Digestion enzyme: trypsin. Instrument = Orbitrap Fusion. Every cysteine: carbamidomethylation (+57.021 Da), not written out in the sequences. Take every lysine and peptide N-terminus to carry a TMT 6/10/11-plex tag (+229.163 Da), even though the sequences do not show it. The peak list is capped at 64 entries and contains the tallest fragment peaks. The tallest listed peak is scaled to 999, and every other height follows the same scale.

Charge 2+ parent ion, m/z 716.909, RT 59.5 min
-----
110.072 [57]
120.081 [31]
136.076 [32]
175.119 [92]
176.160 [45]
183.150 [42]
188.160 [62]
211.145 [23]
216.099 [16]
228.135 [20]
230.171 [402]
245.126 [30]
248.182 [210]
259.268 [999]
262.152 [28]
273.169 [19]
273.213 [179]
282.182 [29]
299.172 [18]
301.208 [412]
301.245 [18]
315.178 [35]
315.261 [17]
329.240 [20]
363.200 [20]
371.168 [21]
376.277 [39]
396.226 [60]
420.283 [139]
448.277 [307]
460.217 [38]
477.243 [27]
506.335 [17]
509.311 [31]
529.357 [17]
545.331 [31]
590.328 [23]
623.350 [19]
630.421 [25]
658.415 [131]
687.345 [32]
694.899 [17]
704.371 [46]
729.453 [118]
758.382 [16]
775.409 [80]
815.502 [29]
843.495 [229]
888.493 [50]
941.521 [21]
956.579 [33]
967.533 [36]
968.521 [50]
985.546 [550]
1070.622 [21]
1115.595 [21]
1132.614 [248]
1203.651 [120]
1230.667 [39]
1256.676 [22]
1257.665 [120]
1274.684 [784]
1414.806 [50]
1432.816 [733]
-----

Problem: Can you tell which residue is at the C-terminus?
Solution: Arginine, written R.

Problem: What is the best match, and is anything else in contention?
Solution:
1. AFPIANINTSR, 99%

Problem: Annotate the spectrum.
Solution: 175.12 y_1 | 262.15 y_2 | 363.20 y_3 | 477.24 y_4 | 590.33 y_5 | 704.37 y_6 | 775.41 y_7 | 888.49 y_8 | 985.55 y_9 | 1132.61 y_10 | 301.21 b_1 | 448.28 b_2 | 545.33 b_3 | 658.42 b_4 | 729.45 b_5 | 843.50 b_6 | 956.58 b_7 | 1070.62 b_8 | 245.13 y_2-NH3 | 460.22 y_4-NH3 | 687.35 y_6-NH3 | 758.38 y_7-NH3 | 967.53 y_9-H2O | 968.52 y_9-NH3 | 1115.60 y_10-NH3 | 273.21 a_1 | 420.28 a_2 | 630.42 a_4 | 815.50 a_6 | 1432.82 parent | 183.15 PI-CO internal | 211.15 PI internal | 216.10 NT internal | 228.14 NI internal | 282.18 PIA internal | 299.17 IAN internal | 396.23 PIAN internal | 509.31 PIANI internal | 623.35 PIANIN internal | 120.08 imm(F) | 230.17 whole tag